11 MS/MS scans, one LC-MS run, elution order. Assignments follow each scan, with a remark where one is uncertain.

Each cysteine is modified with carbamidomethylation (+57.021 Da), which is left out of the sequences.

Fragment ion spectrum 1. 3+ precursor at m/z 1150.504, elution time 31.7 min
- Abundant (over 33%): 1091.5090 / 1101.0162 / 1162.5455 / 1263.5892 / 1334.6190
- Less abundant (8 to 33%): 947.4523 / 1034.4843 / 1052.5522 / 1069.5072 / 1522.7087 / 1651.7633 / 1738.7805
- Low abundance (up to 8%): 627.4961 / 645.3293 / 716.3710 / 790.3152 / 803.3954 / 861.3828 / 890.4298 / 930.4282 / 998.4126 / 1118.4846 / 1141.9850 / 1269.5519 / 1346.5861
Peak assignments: 645.3293: y6, 716.3710: y7, 803.3954: y8, 890.4298: y9, 947.4523: y10, 1034.4843: y11, 1091.5090: y12, 1162.5455: y13, 1263.5892: y14, 1334.6190: y15, 1522.7087: y17, 1651.7633: y18, 1738.7805: y19, 790.3152: b7, 930.4282: y10-NH3, 861.3828: y19-NH3++, 998.4126: b18-H2O++
Putative IDs:
1. TSSHS[+79.9663]PIKNTAES[+79.9663]PISESTATAGSGSSANLDAGR picked at isotope +1 - very weak, 35%
2. T[+79.9663]SSHSPIKNTAES[+79.9663]PISESTATAGSGSSANLDAGR picked at isotope +1 - very weak, 15%
3. TSS[+79.9663]HSPIKNTAES[+79.9663]PISESTATAGSGSSANLDAGR picked at isotope +1 - very weak, 10%
4. TS[+79.9663]SHSPIKNTAES[+79.9663]PISESTATAGSGSSANLDAGR picked at isotope +1 - very weak, 5%
Measured neutral mass: 3448.490 Da (M+1 peak)

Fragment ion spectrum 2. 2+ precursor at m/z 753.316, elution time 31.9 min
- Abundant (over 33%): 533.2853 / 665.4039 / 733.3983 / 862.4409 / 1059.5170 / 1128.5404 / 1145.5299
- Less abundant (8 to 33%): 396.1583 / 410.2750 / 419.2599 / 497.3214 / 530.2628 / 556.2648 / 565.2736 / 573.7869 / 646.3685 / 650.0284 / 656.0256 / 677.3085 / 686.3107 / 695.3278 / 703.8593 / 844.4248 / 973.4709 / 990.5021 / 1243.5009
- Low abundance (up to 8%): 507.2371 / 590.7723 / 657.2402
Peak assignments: 533.2853: y4, 646.3685: y5, 733.3983: y6, 862.4409: y7, 990.5021: y8, 1243.5009: b11, 844.4248: y7-H2O, 973.4709: y8-NH3, 1059.5170: y9-H3PO4, 530.2628: y9-H3PO4++, 573.7869: y10-H3PO4++, 1145.5299: b11-H3PO4
Putative IDs:
1. SSSSS[+79.9663]QESLNRPF - strong, 85%
2. SSSS[+79.9663]SQESLNRPF - very weak, 5%
Monoisotopic mass: 1504.6195 Da
Measured neutral mass: 1504.617 Da

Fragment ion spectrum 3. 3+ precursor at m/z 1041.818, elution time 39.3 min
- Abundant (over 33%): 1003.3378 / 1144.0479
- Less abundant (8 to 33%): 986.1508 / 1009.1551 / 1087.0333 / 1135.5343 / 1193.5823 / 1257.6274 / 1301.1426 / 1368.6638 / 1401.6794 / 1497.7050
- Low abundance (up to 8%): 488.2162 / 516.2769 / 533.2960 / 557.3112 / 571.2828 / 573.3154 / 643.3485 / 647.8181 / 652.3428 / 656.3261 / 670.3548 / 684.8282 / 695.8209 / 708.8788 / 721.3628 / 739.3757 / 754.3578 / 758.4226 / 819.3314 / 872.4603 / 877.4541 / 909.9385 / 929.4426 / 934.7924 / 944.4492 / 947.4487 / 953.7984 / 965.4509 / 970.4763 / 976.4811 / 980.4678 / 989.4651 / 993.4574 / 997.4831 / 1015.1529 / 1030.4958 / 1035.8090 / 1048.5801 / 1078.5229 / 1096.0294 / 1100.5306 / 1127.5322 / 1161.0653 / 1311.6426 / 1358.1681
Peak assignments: no assignments
Putative IDs: none found
Measured neutral mass: 3122.432 Da

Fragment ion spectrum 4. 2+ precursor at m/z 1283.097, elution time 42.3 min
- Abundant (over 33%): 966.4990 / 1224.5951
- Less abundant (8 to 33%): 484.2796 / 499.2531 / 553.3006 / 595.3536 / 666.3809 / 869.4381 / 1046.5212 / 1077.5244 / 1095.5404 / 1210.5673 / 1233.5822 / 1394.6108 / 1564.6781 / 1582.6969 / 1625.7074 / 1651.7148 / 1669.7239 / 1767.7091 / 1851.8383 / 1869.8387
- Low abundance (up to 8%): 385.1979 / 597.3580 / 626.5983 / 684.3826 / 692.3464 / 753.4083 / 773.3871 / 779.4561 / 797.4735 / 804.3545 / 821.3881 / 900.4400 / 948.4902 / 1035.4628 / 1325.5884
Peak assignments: 499.2531: y5, 869.4381: y9, 966.4990: y10, 1095.5404: y11, 1210.5673: y12, 1325.5884: y13, 1767.7091: y17, 484.2796: b5, 597.3580: b6, 684.3826: b7, 797.4735: b8, 948.4902: y10-H2O, 1077.5244: y11-H2O, 1394.6108: y14-H2O, 1582.6969: y16-H3PO4, 1669.7239: y17-H3PO4, 1869.8387: y19-H3PO4, 666.3809: b7-H2O, 779.4561: b8-H2O, 1233.5822: precursor-H3PO4++
Putative IDs:
1. VAELALSLSS[+79.9663]TSDDEPPSSVSHGAK picked at isotope +1 - very weak, 30%
2. VAELALSLSSTS[+79.9663]DDEPPSSVSHGAK picked at isotope +1 - very weak, 30%
3. VAELALSLSST[+79.9663]SDDEPPSSVSHGAK picked at isotope +1 - very weak, 20%
4. VAELALSLS[+79.9663]STSDDEPPSSVSHGAK picked at isotope +1 - very weak, 10%
Measured neutral mass: 2564.179 Da (M+1 peak)

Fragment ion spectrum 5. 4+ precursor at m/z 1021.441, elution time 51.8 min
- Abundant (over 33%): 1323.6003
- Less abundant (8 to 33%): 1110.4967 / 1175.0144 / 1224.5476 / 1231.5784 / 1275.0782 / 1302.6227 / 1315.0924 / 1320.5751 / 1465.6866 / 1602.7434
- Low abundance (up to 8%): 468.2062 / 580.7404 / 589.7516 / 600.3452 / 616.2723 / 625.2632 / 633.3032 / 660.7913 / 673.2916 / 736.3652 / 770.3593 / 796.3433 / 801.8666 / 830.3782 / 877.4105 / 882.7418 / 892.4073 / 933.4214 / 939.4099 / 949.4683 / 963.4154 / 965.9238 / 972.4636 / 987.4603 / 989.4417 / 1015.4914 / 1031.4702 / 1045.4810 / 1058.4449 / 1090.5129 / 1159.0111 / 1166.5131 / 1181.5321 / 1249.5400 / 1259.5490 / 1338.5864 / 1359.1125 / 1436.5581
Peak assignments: 633.3032: y6, 770.3593: y7, 1031.4702: y9, 1231.5784: y11, 1302.6227: y12, 1465.6866: y13, 1602.7434: y14, 801.8666: y14++, 987.4603: y17++, 1110.4967: y19++, 1175.0144: y20++, 1224.5476: y21++, 1275.0782: y22++, 1323.6003: y23++, 882.7418: y23+++, 1359.1125: y24++, 736.3652: b7, 1436.5581: b14, 616.2723: y6-NH3, 1166.5131: y20-NH3++, 1315.0924: y23-NH3++, 892.4073: b9-H3PO4, 1338.5864: b14-H3PO4
Putative IDs:
1. LHGPTETSS[+79.9663]CSGAAPTVEMDEELHYASLNFHGMNPSK picked at isotope +1 - very weak, 30%
2. LHGPTETS[+79.9663]SCSGAAPTVEMDEELHYASLNFHGMNPSK picked at isotope +1 - very weak, 30%
3. LHGPTETSSCS[+79.9663]GAAPTVEMDEELHYASLNFHGMNPSK picked at isotope +1 - very weak, 20%
Measured neutral mass: 4081.735 Da (M+1 peak)

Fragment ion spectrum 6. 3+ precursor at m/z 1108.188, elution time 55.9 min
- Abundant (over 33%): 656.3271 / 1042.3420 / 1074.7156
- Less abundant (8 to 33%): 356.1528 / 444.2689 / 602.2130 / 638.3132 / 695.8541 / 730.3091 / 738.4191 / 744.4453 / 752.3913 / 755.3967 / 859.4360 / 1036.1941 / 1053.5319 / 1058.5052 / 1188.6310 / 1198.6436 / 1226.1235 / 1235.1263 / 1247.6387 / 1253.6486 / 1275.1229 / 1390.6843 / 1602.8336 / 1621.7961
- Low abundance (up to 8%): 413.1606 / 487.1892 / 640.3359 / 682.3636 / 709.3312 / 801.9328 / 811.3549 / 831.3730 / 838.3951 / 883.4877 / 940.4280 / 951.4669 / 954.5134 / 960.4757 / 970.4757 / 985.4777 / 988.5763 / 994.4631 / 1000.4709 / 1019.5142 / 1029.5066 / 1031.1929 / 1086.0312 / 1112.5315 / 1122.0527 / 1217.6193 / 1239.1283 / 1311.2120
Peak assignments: 656.3271: y6, 755.3967: y7, 883.4877: y8, 954.5134: y9, 487.1892: b4, 602.2130: b5, 730.3091: b6, 940.4280: b8, 1053.5319: b9, 1253.6486: b11, 1390.6843: b12, 695.8541: b12++, 752.3913: b13++, 1602.8336: b14, 801.9328: b14++, 859.4360: b15++, 1000.4709: b17++, 638.3132: y6-H2O, 985.4777: y18-H3PO4++, 951.4669: b17-H3PO4++
Putative IDs:
1. PEEMDKPLISLHLVDS[+79.9663]DS[+79.9663]SLAKVPDEAPK picked at isotope +2 - very weak, 35%
2. PEEMDKPLISLHLVDS[+79.9663]DSS[+79.9663]LAKVPDEAPK picked at isotope +2 - very weak, 35%
3. PEEMDKPLISLHLVDSDS[+79.9663]S[+79.9663]LAKVPDEAPK picked at isotope +2 - very weak, 30%
Measured neutral mass: 3321.542 Da (M+2 peak)

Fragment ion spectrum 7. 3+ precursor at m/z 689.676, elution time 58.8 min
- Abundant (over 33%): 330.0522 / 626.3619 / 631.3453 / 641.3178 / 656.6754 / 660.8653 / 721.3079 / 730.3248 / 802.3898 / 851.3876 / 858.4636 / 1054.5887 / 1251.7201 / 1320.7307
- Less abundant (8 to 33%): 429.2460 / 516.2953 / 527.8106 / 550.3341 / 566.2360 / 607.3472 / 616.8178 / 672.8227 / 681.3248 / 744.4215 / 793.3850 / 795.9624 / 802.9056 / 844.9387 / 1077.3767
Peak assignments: 607.3472: y5, 429.2460: y7++, 1251.7201: y11, 626.3619: y11++, 844.9387: y15++, 851.3876: b15++, 1320.7307: y12-H3PO4, 660.8653: y12-H3PO4++, 795.9624: y15-H3PO4++, 550.3341: b6-H3PO4, 656.6754: precursor-H3PO4+++
Putative IDs:
1. S[+79.9663]PLAAKS[+79.9663]PPSLHLLEAFK picked at isotope +1 - strong, 90%
Monoisotopic mass: 2065.0050 Da
Measured neutral mass: 2066.006 Da (M+1 peak)

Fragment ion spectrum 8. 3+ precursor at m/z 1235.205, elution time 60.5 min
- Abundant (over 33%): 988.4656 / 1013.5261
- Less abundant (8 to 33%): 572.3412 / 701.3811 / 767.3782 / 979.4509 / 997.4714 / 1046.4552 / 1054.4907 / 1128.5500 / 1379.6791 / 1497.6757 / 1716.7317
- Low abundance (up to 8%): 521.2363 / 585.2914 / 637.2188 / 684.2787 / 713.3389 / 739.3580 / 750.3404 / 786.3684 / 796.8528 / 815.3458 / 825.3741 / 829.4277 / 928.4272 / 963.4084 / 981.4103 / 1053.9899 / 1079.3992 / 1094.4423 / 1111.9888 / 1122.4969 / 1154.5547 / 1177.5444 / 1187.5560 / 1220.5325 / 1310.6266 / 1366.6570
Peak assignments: 572.3412: y6, 701.3811: y7, 829.4277: y8, 1013.5261: y10, 1128.5500: y11, 796.8528: y15++, 825.3741: y16++, 1046.4552: y20++, 815.3458: b8, 928.4272: b9, 997.4714: y20-H3PO4++, 1366.6570: b13-H3PO4, 585.2914: PSTGEL internal
Putative IDs:
1. EVDPSTGELQS[+79.9663]LQM[+15.9949]PESEGPSS[+79.9663]LDPSQEGPTGLK picked at isotope +1 - weak, 45%
2. EVDPSTGELQS[+79.9663]LQM[+15.9949]PESEGPS[+79.9663]SLDPSQEGPTGLK picked at isotope +1 - weak, 40%
Measured neutral mass: 3702.593 Da (M+1 peak)

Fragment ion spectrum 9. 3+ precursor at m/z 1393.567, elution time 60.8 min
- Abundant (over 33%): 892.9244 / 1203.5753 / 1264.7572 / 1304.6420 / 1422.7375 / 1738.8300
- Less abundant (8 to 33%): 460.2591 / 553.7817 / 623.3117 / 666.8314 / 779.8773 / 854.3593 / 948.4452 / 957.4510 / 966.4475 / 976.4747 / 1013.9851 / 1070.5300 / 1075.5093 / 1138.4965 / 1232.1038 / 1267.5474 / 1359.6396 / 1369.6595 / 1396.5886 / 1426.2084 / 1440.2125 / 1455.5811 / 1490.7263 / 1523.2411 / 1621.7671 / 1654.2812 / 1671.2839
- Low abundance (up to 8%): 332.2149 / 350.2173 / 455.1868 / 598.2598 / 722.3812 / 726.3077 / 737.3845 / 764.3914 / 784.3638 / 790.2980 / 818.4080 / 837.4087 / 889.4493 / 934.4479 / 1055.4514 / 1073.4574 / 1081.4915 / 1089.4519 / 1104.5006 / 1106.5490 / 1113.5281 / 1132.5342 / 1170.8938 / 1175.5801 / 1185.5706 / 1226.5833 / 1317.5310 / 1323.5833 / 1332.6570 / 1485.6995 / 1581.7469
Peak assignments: 460.2591: y4, 623.3117: y5, 722.3812: y6, 837.4087: y7, 966.4475: y8, 1081.4915: y9, 1138.4965: y10, 1267.5474: y11, 1396.5886: y12, 1089.4519: b9, 948.4452: y8-H2O
Putative IDs:
1. EIQNM[+15.9949]DDNIDETY[+79.9663]GVNVQFESDEEEGDEDVYGEVR picked at isotope +1 - weak, 45%
2. EIQNM[+15.9949]DDNIDETYGVNVQFES[+79.9663]DEEEGDEDVYGEVR picked at isotope +1 - weak, 40%
3. EIQNM[+15.9949]DDNIDET[+79.9663]YGVNVQFESDEEEGDEDVYGEVR picked at isotope +1 - very weak, 5%
Measured neutral mass: 4177.679 Da (M+1 peak)

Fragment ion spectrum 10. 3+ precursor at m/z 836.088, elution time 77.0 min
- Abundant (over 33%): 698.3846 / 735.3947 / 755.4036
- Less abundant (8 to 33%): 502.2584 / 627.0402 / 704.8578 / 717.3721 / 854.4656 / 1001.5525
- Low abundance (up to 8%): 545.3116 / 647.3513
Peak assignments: 502.2584: y4, 698.3846: y6, 755.4036: y7, 854.4656: y8, 1001.5525: y9, 735.3947: b8-H3PO4
Putative IDs:
1. ALT[+79.9663]LGPAEPFQGLEFVGPVPTER picked at isotope +1 - strong, 90%
Monoisotopic mass: 2504.2352 Da
Measured neutral mass: 2505.242 Da (M+1 peak)

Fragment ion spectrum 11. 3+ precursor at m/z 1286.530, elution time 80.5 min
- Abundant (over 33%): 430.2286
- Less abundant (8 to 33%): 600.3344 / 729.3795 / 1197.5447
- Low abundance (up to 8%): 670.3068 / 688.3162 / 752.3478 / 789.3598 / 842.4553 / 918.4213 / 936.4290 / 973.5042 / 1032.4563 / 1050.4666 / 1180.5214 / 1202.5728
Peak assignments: 430.2286: y4, 600.3344: y6, 729.3795: y7, 842.4553: y8, 688.3162: b7, 789.3598: b8, 936.4290: b9, 1050.4666: b10, 1197.5447: b11, 670.3068: b7-H2O, 918.4213: b9-H2O, 1032.4563: b10-H2O, 1180.5214: b11-NH3
Putative IDs:
1. SSGDVLETFNFLENADDS[+79.9663]DEDEENDM[+15.9949]IEGIPEGK picked at isotope +1 - moderate, 75%
2. SSGDVLETFNFLENADDS[+79.9663]DEDEEN[+0.9840]DM[+15.9949]IEGIPEGK - very weak, 5%
3. SSGDVLETFNFLEN[+0.9840]ADDS[+79.9663]DEDEENDM[+15.9949]IEGIPEGK - very weak, 5%
Measured neutral mass: 3856.568 Da (M+1 peak)

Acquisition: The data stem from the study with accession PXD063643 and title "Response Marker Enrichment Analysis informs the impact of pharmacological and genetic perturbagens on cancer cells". The biological material was derived from Homo sapiens. This study builds and validates an enrichment method, Response Marker Enrichment Analysis, for inferring the effects of drugs on cancer cells from proteomics data. In this phosphoproteomics set, three acute myeloid leukaemia cell lines (P31/FUJ, MV4-11, HL-60) were treated with cytarabine for 2, 6 or 24 hours or left as controls, in triplicate, to build compound activity marker signatures. Sample conditions: strain: P31/FUJ; material: acute myeloid leukaemia cell line cells; health: acute myeloid leukaemia; treatment: cytarabine; dose: 2 µM; time: 24 h; extract: phosphopeptide enrichment (TiO2). Enzyme used for proteolysis: trypsin. Acquired on Q Exactive.